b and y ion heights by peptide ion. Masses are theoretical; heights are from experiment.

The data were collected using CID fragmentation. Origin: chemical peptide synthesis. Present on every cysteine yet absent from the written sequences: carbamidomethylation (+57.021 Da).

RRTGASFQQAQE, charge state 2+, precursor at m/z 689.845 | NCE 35
276.119 8 y2
313.210 6 b2
347.156 2 y3
388.712 5 b7++
414.257 3 b3
452.741 11 b8++
471.279 2 b4
475.215 6 y4
516.770 36 b9++
542.316 6 b5
552.289 42 b10++
603.273 35 y5
611.794 9 y11++
616.318 100 b11++
629.348 4 b6
750.342 3 y6
776.416 3 b7
904.475 7 b8
908.411 3 y8
965.432 5 y9
1066.480 3 y10
1103.570 4 b10
1222.581 8 y11
1231.629 1 b11

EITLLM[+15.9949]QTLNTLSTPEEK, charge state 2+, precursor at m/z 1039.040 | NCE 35
405.198 2 y3
457.266 4 b4
502.251 100 y4
570.350 4 b5
603.298 29 y5
690.330 50 y6
717.385 5 b6
754.369 2 y13++
803.415 15 y7
810.911 2 y14++
845.444 6 b7
867.453 5 y15++
904.462 18 y8
917.977 9 y16++
946.491 8 b8
974.519 2 y17++
1018.505 32 y9
1059.575 6 b9
1131.589 19 y10
1173.618 8 b10
1232.637 20 y11
1274.666 10 b11
1360.695 13 y12
1387.750 24 b12
1474.782 9 b13
1507.731 18 y13
1575.830 19 b14
1620.815 5 y14

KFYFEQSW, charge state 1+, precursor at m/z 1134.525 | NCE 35
420.188 3 y3
439.234 5 b3
549.230 3 y4
586.302 17 b4
696.299 8 y5
715.345 55 b5
843.404 63 b6
859.362 12 y6
930.436 100 b7
1006.430 9 y7

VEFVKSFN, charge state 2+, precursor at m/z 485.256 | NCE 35
229.118 45 b2
367.161 1 y3
371.200 5 y6++
376.187 8 b3
419.229 3 b7++
435.721 1 y7++
475.255 6 b4
495.256 11 y4
594.325 15 y5
741.393 100 y6
837.451 5 b7
870.436 4 y7

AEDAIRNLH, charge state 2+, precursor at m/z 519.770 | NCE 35
156.077 26 y1
201.087 9 b2
269.161 4 y2
270.156 1 y4++
316.114 13 b3
326.698 2 y5++
362.217 29 y6++
383.204 4 y3
385.693 2 b7++
387.151 10 b4
419.730 52 y7++
442.235 2 b8++
484.251 12 y8++
500.235 4 b5
539.305 29 y4
652.389 19 y5
656.336 8 b6
723.426 12 y6
770.379 12 b7
838.453 28 y7
883.463 100 b8